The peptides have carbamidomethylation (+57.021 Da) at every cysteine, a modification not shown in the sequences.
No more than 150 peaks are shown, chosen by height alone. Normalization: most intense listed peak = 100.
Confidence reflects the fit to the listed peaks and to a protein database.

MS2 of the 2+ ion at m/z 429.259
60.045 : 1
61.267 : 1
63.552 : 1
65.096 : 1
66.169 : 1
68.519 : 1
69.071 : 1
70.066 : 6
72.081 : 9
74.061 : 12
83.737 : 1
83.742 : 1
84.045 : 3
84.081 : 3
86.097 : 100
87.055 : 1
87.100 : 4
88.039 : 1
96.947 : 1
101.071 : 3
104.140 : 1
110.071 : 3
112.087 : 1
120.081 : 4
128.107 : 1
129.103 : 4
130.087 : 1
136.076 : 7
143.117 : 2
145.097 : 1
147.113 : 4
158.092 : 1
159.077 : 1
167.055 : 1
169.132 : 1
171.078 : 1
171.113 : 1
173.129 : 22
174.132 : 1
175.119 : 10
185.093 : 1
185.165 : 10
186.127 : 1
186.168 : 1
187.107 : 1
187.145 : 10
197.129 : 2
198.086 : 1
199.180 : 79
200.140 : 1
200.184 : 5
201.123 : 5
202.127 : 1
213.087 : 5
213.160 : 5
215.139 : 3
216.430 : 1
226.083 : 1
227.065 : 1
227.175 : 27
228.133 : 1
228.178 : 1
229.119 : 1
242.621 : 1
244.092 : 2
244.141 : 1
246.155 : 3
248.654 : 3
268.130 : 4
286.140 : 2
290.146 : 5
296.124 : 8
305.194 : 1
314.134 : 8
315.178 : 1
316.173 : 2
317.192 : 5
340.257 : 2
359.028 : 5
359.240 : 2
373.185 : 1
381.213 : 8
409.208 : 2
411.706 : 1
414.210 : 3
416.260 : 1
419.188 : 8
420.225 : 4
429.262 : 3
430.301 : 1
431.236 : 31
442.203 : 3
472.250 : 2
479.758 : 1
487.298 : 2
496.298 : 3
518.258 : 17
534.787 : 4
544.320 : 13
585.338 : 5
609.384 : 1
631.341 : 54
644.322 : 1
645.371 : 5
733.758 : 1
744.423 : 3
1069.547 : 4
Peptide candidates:
1) LILVES(+27.99)R (confidence 90%)
Modifications: formylation on S6; Theoretical neutral mass: 856.5018 Da; Explained intensity: 57%; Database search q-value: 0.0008; Measured neutral mass: 856.503 Da; Stretches of unproven order: none
Identified fragments: imm. V at 72.081 | imm. E-H2O at 84.045 | imm. L/I at 86.097 | imm. L/I iso1 at 87.100 | imm. R-NH3 at 112.087 | y1-NH3 at 158.092 | y1 at 175.119 | int LV-CO at 185.165 | int LV-CO iso1 at 186.168 | a2 at 199.180 | a2 iso1 at 200.184 | int VE-CO at 201.123 | int VE-CO iso1 at 202.127 | int LV at 213.160 | b2 at 227.175 | b2 iso1 at 228.178 | int VE at 229.119 | y2 at 290.146 | y5(2+) at 316.173 | b3 at 340.257 | y3 at 419.188 | y4 at 518.258 | y5 at 631.341 | y6 at 744.423

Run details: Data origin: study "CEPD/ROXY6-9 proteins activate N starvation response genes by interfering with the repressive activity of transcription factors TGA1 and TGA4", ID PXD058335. Sampled organism(s): Arabidopsis thaliana. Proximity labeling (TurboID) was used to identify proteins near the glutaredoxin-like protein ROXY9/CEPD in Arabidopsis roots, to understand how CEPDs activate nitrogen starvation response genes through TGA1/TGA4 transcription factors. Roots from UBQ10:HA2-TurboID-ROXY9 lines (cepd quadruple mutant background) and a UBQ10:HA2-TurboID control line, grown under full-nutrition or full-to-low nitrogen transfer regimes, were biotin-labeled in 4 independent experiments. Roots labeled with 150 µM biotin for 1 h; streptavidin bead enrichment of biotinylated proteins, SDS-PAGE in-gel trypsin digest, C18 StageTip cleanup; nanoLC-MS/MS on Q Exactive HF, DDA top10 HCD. Digestion was done with trypsin. Source instrument: Q Exactive HF. The software merged each recognised isotope cluster into one peak at charge 1.